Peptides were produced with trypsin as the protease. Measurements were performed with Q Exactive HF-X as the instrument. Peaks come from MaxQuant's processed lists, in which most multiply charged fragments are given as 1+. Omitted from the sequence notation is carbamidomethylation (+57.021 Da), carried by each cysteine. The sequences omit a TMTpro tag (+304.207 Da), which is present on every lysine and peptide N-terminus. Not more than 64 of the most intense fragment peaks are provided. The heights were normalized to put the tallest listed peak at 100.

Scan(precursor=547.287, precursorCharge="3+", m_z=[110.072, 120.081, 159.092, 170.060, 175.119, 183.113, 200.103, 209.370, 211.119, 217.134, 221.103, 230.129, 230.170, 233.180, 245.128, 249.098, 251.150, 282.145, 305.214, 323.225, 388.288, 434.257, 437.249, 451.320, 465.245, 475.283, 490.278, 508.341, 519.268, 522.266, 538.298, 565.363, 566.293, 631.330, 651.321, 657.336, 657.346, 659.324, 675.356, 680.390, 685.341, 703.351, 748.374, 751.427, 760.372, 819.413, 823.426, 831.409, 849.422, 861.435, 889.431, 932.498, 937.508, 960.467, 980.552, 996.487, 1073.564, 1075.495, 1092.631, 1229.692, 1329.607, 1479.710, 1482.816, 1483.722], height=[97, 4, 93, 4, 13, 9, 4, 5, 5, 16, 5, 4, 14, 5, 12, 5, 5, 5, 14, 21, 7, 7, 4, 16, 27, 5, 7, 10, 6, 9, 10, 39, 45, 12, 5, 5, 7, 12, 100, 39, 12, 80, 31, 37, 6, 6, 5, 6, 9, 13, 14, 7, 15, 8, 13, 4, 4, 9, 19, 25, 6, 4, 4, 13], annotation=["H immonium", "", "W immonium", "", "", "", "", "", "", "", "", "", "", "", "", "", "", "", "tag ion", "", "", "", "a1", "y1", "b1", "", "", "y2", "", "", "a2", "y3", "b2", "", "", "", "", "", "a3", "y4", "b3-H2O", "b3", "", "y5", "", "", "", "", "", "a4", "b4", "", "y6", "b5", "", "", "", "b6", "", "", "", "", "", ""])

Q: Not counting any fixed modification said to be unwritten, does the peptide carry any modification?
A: No modifications to list.

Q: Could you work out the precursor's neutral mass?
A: 1638.839 Da, the result of (m/z minus 1.00728) times 3.

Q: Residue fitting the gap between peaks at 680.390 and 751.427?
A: Gap: 71.037 | Match: alanine (A) | Residue mass: 71.037

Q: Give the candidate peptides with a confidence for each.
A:
- CTHWADGGK (prob. 99%)

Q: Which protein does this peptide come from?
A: formate--tetrahydrofolate ligase (LOC103051435, A0A9F2R4K0), residues 81 to 89.